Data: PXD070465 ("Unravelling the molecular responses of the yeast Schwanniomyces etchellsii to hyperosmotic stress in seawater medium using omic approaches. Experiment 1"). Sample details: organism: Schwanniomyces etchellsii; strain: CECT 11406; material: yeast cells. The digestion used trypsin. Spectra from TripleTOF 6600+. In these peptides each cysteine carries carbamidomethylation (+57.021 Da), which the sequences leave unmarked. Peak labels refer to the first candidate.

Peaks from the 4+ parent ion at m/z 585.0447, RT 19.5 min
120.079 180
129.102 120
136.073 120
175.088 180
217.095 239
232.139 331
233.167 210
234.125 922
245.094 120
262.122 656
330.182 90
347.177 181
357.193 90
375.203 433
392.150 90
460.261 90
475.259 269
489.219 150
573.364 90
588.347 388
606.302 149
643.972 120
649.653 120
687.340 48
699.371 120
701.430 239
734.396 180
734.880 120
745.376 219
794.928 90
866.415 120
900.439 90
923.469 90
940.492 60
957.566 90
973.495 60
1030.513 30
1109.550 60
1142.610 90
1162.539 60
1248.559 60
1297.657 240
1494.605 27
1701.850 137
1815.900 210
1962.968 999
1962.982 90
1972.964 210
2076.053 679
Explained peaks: 232.139 y2 +GR, 475.259 y4 +KD, 588.347 y5 +I, 701.430 y6 +L, 1701.850 y16, 1815.900 y17 +N, 1962.968 y18 +F, 2076.053 y19 +I, 262.122 b2 +NF, 375.203 b3 +I, 245.094 b2-NH3, 357.193 b3-H2O, 1248.559 b11-H2O, 866.415 b16-H2O²⁺, 1972.964 b18-H2O, 234.125 a2, 120.079 immonium F
Matches:
1. NFIFNNSDKDANGAQLIKDGR	99%
Modifications: none | Chemical formula: C100H157N31O34 | Mass error: -0.5 ppm | Explained intensity: 62% | Backbone bonds with an ion: 8 of 20 | Precursor neutral mass: 2336.150 Da